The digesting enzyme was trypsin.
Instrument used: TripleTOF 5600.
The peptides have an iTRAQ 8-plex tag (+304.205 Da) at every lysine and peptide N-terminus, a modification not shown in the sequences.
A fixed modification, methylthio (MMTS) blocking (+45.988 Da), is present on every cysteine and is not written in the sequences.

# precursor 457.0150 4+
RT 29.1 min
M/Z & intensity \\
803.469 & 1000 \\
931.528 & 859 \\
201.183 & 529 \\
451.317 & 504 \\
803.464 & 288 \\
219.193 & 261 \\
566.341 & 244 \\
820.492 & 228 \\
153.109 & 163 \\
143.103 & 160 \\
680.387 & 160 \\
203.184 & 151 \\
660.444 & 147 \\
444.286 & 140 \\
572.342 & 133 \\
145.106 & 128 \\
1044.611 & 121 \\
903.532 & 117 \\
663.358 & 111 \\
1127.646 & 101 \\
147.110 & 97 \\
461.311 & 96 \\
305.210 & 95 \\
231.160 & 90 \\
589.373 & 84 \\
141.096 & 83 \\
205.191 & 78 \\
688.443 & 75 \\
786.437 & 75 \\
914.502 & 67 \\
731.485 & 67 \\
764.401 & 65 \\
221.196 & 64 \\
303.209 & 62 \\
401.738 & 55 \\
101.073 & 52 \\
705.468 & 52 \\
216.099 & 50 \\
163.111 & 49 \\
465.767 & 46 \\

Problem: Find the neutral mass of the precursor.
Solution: The expression (m/z − 1.00728) × 4 evaluates to 1824.031 Da.

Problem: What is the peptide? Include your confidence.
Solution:
1. RQVDQLTNDK (firm)

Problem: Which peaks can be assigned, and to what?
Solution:
803.469 → b4
931.528 → b5
451.317 → y1
566.341 → y2
680.387 → y3
660.444 → a3
572.342 → b2-NH3
1044.611 → b6
903.532 → a5
663.358 → y3-NH3
1127.646 → b7-H2O
461.311 → b1
305.210 → cleaved tag
231.160 → b1++
589.373 → b2
688.443 → b3
786.437 → b4-NH3
914.502 → b5-NH3
764.401 → y4-NH3
216.099 → int. TN